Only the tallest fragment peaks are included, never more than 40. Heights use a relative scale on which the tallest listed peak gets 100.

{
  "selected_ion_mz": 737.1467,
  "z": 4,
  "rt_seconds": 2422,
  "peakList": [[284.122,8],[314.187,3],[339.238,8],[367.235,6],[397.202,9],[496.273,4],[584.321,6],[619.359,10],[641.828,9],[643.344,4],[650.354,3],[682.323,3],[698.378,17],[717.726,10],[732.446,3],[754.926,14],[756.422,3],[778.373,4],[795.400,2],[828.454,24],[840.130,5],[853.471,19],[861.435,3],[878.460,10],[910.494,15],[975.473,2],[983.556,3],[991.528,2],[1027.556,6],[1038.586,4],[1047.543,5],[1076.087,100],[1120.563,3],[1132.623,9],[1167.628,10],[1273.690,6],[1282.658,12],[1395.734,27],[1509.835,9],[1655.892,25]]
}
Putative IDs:
1. GNEQPGVIPADLVFIIDEK(+57.02)PHPVFTR (prob. 0.35)
Annotated peaks: {"1076.09": "y18^2", "1395.73": "y11", "1655.89": "y13", "828.45": "y13^2", "853.47": "y7", "698.38": "y11^2", "754.93": "y12^2", "1282.66": "y10", "717.73": "y18^3", "619.36": "y5", "1167.63": "y9", "1132.62": "y19^2", "641.83": "y10^2", "367.24": "PGVI internal", "584.32": "y9^2", "1027.56": "y17^2", "1038.59": "y8", "643.34": "PADLVF internal", "778.37": "b8-17", "756.42": "y6", "682.32": "b7", "795.40": "b8"}

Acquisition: Species sampled: Arabidopsis thaliana. Conditions of this sample: material: rosette leaf, StrepTactin affinity eluate. Digestion was done with trypsin. Note that the instrument was Q Exactive.